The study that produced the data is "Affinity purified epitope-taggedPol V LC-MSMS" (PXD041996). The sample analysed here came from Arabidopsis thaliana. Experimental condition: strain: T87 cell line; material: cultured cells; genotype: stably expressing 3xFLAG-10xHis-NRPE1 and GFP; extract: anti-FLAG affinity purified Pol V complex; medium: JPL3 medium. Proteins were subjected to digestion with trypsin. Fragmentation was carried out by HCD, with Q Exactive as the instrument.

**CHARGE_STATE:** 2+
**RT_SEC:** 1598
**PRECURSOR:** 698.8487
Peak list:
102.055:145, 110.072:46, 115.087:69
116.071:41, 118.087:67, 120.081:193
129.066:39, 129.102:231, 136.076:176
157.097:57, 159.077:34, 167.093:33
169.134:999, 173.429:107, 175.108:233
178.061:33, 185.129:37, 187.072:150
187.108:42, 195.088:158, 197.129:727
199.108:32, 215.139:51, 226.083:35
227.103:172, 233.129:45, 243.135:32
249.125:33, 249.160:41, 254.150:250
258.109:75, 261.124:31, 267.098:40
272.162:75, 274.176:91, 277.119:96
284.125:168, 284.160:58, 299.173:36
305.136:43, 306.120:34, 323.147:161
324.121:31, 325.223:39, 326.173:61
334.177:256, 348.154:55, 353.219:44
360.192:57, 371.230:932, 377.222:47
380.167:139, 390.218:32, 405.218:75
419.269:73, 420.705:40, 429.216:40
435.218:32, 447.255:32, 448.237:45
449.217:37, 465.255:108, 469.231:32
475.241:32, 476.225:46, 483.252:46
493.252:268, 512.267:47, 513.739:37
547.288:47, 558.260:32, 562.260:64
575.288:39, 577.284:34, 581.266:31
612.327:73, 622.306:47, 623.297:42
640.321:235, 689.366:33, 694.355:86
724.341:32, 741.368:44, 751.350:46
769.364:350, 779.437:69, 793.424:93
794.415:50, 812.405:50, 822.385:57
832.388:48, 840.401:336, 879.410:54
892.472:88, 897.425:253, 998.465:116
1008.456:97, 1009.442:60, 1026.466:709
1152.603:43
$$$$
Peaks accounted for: 118.087 = y1, 175.108 = y2, 274.176 = y3, 371.230 = y4, 195.088 = b2, 323.147 = b3, 380.167 = b4, 493.252 = b5, 640.321 = b6, 769.364 = b7, 840.401 = b8, 420.705 = b8++, 897.425 = b9, 449.217 = b9++, 1026.466 = b10, 513.739 = b10++, 562.260 = b11++, 157.097 = y2-H2O, 353.219 = y4-H2O, 305.136 = b3-H2O, 306.120 = b3-NH3, 475.241 = b5-H2O, 476.225 = b5-NH3, 622.306 = b6-H2O, 623.297 = b6-NH3, 751.350 = b7-H2O, 822.385 = b8-H2O, 879.410 = b9-H2O, 1008.456 = b10-H2O, 1009.442 = b10-NH3, 167.093 = a2, 465.255 = a5, 612.327 = a6, 741.368 = a7, 812.405 = a8, 998.465 = a10, 129.066 = internal AG, 159.077 = internal GE-CO, 169.134 = internal PV-CO, 187.072 = internal GE, 197.129 = internal PV, 199.108 = internal EP-CO, 227.103 = internal EP, 249.125 = internal FE-CO, 254.150 = internal PVG, 258.109 = internal EAG, 277.119 = internal FE, 284.125 = internal GEP, 299.173 = internal QGL, 326.173 = internal EPV, 348.154 = internal FEA, 102.055 = imm(E), 110.072 = imm(H), 120.081 = imm(F)
Candidate peptides:
  GHQGLFEAGEPVGV 99%
Mods: none | Formula: C62H93N17O20 | Calculated monoisotopic mass: 1395.6783 Da | Precursor mass error: +3.3 ppm | Share of listed intensity explained: 76% | Bond coverage: 12 of 13 | Specificity: one end was not made by the enzyme